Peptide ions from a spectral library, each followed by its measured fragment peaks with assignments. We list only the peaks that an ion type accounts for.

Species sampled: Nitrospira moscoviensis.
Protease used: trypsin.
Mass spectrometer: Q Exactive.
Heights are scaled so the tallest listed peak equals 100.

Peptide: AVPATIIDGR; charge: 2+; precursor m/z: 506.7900
    mz:232.14, y:100, annotation:y2
    mz:674.38, y:92, annotation:y6
    mz:72.08, y:91, annotation:immonium V
    mz:143.12, y:75, annotation:a2
    mz:175.12, y:58, annotation:y1
    mz:745.42, y:57, annotation:y7
    mz:86.10, y:51, annotation:immonium L/I
    mz:460.25, y:42, annotation:y4
    mz:573.33, y:39, annotation:y5
    mz:270.14, y:37, annotation:internal PAT
    mz:842.47, y:34, annotation:y8
    mz:412.73, y:28, annotation:y8-H2O^2
    mz:421.74, y:26, annotation:y8^2
    mz:171.11, y:21, annotation:b2
    mz:347.17, y:16, annotation:y3
    mz:252.13, y:15, annotation:internal PAT-H2O
    mz:727.40, y:11, annotation:y7-H2O
    mz:364.21, y:10, annotation:y7-H2O^2
Posterior probability: 0.99

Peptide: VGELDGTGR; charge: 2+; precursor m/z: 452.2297
    mz:72.08, y:100, annotation:immonium V
    mz:86.10, y:42, annotation:immonium L/I
    mz:129.10, y:13, annotation:a2
    mz:390.21, y:10, annotation:y4
    mz:505.24, y:9, annotation:y5
    mz:175.12, y:8, annotation:y1
    mz:333.19, y:6, annotation:y3
    mz:286.14, y:5, annotation:b3
    mz:804.37, y:5, annotation:y8
    mz:74.06, y:4, annotation:immonium T
    mz:84.04, y:4, annotation:immonium E-H2O
    mz:618.32, y:4, annotation:y6
    mz:102.06, y:3, annotation:immonium E
    mz:232.14, y:3, annotation:y2
    mz:159.08, y:2, annotation:internal GT
Posterior probability: 0.99

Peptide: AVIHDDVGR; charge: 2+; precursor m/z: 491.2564
    mz:86.10, y:100, annotation:immonium L/I
    mz:349.66, y:92, annotation:y6^2
    mz:143.12, y:47, annotation:a2
    mz:72.08, y:47, annotation:immonium V
    mz:110.07, y:47, annotation:immonium H
    mz:331.21, y:39, annotation:y3
    mz:561.26, y:37, annotation:y5
    mz:171.11, y:30, annotation:b2
    mz:698.32, y:28, annotation:y6
    mz:175.12, y:27, annotation:y1
    mz:446.23, y:19, annotation:y4
    mz:406.20, y:17, annotation:y7^2
    mz:811.39, y:16, annotation:y7
    mz:158.09, y:14, annotation:y1-NH3
    mz:112.09, y:14, annotation:immonium R-NH3
    mz:232.14, y:7, annotation:y2
    mz:215.11, y:6, annotation:y2-NH3
Posterior probability: 0.99

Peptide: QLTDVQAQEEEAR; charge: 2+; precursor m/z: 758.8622
    mz:832.37, y:100, annotation:y7
    mz:214.15, y:99, annotation:a2
    mz:960.43, y:91, annotation:y8
    mz:1275.57, y:66, annotation:y11
    mz:441.19, y:51, annotation:b4-NH3
    mz:246.15, y:50, annotation:y2
    mz:943.39, y:44, annotation:y8-NH3
    mz:1174.51, y:42, annotation:y10
    mz:1059.48, y:41, annotation:y9
    mz:761.33, y:35, annotation:y6
    mz:440.21, y:34, annotation:b4-H2O
    mz:750.35, y:33, annotation:prec-NH3^2
    mz:504.24, y:31, annotation:y4
    mz:242.15, y:29, annotation:b2
    mz:326.17, y:28, annotation:b3-NH3
    mz:942.41, y:27, annotation:y8-H2O
    mz:749.86, y:26, annotation:prec-H2O^2
    mz:224.14, y:25, annotation:b2-H2O
    mz:175.12, y:24, annotation:y1
    mz:325.18, y:22, annotation:b3-H2O
    mz:225.12, y:22, annotation:b2-NH3
    mz:343.19, y:16, annotation:b3
    mz:158.09, y:12, annotation:y1-NH3
Posterior probability: 0.99

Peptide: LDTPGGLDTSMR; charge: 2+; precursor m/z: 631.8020
    mz:229.12, y:100, annotation:b2
    mz:467.22, y:91, annotation:y9^2
    mz:933.44, y:84, annotation:y9
    mz:836.38, y:76, annotation:y8
    mz:175.12, y:72, annotation:y1
    mz:201.12, y:58, annotation:a2
    mz:494.24, y:35, annotation:y4
    mz:779.36, y:29, annotation:y7
    mz:212.10, y:26, annotation:internal PGG
    mz:508.74, y:22, annotation:y10-H2O^2
    mz:609.26, y:22, annotation:y5
    mz:158.09, y:15, annotation:y1-NH3
Posterior probability: 0.99